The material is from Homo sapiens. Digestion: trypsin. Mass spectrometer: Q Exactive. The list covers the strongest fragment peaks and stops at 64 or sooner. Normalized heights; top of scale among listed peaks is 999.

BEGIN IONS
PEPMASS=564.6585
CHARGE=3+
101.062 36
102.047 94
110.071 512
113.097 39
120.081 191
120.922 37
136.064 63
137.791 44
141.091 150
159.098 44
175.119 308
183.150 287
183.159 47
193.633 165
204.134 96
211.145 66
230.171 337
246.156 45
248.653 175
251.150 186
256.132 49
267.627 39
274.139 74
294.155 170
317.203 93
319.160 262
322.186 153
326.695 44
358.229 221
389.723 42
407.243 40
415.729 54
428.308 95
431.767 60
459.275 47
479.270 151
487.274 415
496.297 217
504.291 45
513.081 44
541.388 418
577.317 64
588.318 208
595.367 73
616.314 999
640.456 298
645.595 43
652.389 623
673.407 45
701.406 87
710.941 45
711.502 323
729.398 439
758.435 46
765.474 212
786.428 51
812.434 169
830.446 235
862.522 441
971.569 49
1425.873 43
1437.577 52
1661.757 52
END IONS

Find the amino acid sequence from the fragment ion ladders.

The precursor appears at m/z 564.6585 with charge 3+; its neutral mass is 1690.954 Da.

The y-ion series, read from the C-terminus, with a start of 19.018 (water plus a proton):
y1 175.119: +156.101 = R
y2 246.156: +71.037 = A
y4 496.297: +250.141 = possibly H + L/I
y5 595.367: +99.070 = V
y6 652.389: +57.022 = G
y7 765.474: +113.085 = L/I
y8 862.522: +97.048 = P
Delta mass, final y ion to intact peptide (MH+): 829.44 = a stretch of undetermined residues

b ladder (N-terminus first), start = proton (1.007):
b1 358.229: +357.222 = Q with the terminal +229.16
b2 487.274: +129.045 = E
b3 616.314: +129.040 = E
b4 729.398: +113.084 = L/I
b5 830.446: +101.048 = T

Reading, N- to C-terminus: (+229.16)-QEELTPLGV{250.141}AR (unresolved stretches are given as masses). L = Leu or Ile.

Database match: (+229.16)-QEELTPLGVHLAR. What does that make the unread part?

HL weighs 250.143, for the gap of 250.141.
Calculated mass 1690.957 Da; observed 1690.954 Da.

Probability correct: 0.99
Peaks accounted for: y1 175.119, y2 246.156, y4 496.297, y4^2 248.653, y5 595.367, y6 652.389, y6^2 326.695, y7 765.474, y8 862.522, y8^2 431.767, b1 358.229, b2 487.274, b3 616.314, b4 729.398, b5 830.446, y4-17 479.270, b5-18 812.434, a2 459.275, a3 588.318, a4 701.406, int PL-28 183.150, int PL 211.145, int HL 251.150, int GVH 294.155, int HLA 322.186, int LGVH 407.243, int PLGVH 504.291, immonium H 110.071, cleaved tag 230.171